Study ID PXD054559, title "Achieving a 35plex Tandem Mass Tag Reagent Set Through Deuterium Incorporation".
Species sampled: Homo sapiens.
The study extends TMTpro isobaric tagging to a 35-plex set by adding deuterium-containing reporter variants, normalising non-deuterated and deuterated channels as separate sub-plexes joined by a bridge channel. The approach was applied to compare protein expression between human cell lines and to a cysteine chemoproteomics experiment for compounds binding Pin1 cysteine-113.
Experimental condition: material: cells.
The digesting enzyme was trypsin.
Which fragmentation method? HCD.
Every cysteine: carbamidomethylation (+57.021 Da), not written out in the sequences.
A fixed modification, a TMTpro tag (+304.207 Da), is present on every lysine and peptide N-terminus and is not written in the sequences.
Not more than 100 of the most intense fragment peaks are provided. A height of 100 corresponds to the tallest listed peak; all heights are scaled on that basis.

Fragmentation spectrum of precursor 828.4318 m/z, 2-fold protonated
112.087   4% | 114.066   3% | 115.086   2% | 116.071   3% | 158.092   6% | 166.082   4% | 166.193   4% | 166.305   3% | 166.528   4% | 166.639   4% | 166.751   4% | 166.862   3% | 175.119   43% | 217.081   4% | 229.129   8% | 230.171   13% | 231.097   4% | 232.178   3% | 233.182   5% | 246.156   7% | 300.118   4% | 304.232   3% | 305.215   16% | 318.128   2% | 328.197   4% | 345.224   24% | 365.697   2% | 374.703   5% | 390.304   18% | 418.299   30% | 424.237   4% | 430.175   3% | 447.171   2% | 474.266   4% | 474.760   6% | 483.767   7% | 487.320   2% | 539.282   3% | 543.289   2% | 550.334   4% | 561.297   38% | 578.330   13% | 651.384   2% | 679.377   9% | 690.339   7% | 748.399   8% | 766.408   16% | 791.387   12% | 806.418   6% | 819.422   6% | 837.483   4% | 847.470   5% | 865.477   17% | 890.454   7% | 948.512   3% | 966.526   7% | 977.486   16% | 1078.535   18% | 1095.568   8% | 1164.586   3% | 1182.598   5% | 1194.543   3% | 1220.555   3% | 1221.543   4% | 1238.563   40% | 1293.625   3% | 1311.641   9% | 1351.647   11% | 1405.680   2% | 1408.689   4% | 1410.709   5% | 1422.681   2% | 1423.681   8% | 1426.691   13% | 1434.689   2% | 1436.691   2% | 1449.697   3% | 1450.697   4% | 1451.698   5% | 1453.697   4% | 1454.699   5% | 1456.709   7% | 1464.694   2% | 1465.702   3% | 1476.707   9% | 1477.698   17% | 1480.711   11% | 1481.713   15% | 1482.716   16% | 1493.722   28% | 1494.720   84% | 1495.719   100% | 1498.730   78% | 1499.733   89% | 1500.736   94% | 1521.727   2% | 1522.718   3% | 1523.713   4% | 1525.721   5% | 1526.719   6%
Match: LCTSVTESEVAR
Confidence: 0.99
Molecular formula: C62[13C]7H119N17[15N]2O25S
Theoretical neutral mass: 1654.8521 Da
Error: -1.8 ppm
Intensity explained: 37%
Bond coverage: 11 of 11
Protein: Mitochondrial-processing peptidase subunit beta (PMPCB, O75439)
Protein's organism: Homo sapiens
Measured neutral mass: 1654.849 Da
Stretches of unproven order: none
Annotated peaks:
112.087  imm(R-NH3)
158.092  y1-NH3
175.119  y1
229.129  y2-NH3
246.156  y2
300.118  int. TES-H2O
305.215  cleaved tag
318.128  int. TES
328.197  y3-NH3
345.224  y3
390.304  a1
418.299  b1
447.171  int. TESE
474.266  y4
543.289  y5-H2O
550.334  a2
561.297  y5
578.330  b2
651.384  a3
679.377  b3
690.339  y6
748.399  b4-H2O
766.408  b4
791.387  y7
819.422  precursor-H2O(2+)
837.483  a5
847.470  b5-H2O
865.477  b5
890.454  y8
948.512  b6-H2O
966.526  b6
977.486  y9
1078.535  y10
1095.568  b7
1164.586  b8-H2O
1182.598  b8
1220.555  y11-H2O
1221.543  y11-NH3
1238.563  y11
1293.625  b9-H2O
1311.641  b9
1410.709  b10